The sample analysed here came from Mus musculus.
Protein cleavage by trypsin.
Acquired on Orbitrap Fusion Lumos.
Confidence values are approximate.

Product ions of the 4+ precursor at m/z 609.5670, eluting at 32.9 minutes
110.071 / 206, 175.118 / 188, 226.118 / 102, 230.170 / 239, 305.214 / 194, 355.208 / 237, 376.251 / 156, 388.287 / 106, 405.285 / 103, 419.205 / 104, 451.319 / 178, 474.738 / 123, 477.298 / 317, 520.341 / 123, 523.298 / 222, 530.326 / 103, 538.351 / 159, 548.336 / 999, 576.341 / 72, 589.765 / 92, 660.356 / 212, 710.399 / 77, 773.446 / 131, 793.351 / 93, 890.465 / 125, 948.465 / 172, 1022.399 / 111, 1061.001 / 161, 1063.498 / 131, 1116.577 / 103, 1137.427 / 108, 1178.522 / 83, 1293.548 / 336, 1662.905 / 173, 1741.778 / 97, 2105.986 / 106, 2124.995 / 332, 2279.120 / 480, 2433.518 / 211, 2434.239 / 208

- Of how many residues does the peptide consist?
  Length: 13 residues.

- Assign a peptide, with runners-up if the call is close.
  (tmtpro)-RDEQDDDDK(tmtpro)GDSK(tmtpro)
Reliability: almost certain, 99%

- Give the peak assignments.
  1293.548 -> b_8, 305.214 -> cleaved tag, 451.319 -> y_1, 948.465 -> b_5, 538.351 -> y_2, 1063.498 -> b_6, 474.738 -> b_5(2+), 520.341 -> y_2-H2O, 589.765 -> b_7(2+), 1178.522 -> b_7, 710.399 -> y_4, 576.341 -> b_2

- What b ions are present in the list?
  b2, b5, b6, b7 and b8.

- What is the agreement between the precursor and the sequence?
  Computed m/z 609.5671, giving -0.2 ppm error.

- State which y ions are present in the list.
  y1, y2 and y4.